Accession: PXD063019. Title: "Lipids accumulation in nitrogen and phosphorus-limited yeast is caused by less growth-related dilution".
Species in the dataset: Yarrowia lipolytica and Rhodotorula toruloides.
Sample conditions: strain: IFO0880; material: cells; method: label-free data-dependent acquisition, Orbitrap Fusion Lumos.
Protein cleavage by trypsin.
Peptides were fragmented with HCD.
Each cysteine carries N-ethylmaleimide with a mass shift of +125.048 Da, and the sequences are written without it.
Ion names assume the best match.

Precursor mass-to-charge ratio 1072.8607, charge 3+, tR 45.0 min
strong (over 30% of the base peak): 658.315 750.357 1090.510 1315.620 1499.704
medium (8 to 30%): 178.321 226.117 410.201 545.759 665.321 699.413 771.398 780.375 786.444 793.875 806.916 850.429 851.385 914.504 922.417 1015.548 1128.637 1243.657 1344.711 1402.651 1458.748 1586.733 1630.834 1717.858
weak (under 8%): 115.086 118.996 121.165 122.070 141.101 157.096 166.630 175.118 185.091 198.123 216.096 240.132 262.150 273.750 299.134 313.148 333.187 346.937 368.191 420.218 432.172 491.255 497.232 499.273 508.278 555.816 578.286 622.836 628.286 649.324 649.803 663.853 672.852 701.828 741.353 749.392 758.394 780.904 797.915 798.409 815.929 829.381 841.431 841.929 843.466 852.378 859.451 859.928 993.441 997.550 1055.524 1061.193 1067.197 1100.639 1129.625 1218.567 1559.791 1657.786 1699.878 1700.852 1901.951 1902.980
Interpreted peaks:
y12	1090.510
y16	1499.704
y16++	750.357
y14	1315.620
y14++	658.315
b18	1717.858
PQ internal	226.117
y17	1586.733
y17++	793.875
y9	851.385
b13	1243.657
b16-H2O++	771.398
b12	1128.637
y12++	545.759
y7	665.321
b10	914.504
y10	922.417
b17	1630.834
b11	1015.548
b7	699.413
y15	1402.651
b14	1344.711
PSPQ internal	410.201
b15	1458.748
b8	786.444
b18-H2O++	850.429
b17-H2O++	806.916
b22-NH3++	1055.524
y4	420.218
y18	1657.786
y15++	701.828
b20	1901.951
b9	843.466
y6	578.286
a12	1100.639
y3	333.187
b12-H2O++	555.816
b11-H2O	997.550
b17++	815.929
SP internal	185.091
b16	1559.791
b18-NH3	1700.852
PAA internal	240.132
y1	175.118
y16-H2O++	741.353
b11-H2O++	499.273
PQ-CO internal	198.123
b11++	508.278
y5	491.255
y13	1218.567
TN internal	216.096
b14++	672.852
y14-NH3++	649.803
y11++	497.232
y18++	829.381
VG internal	157.096
b14-H2O++	663.853
y2	262.150
DTNT internal	432.172
SPQ internal	313.148
QPAA internal	368.191
Call: RVGATTLSGATIDTNTASPSPQPAAADSSASASR (0.99)
Modified residues: none; Molecular formula: C130H218N42O53; Monoisotopic mass: 3215.5654 Da; Precursor error: -1.6 ppm; Bonds covered: 26 of 33; Neutral mass: 3215.560 Da; Residues the ladder does not order: R1-L7, A26-D27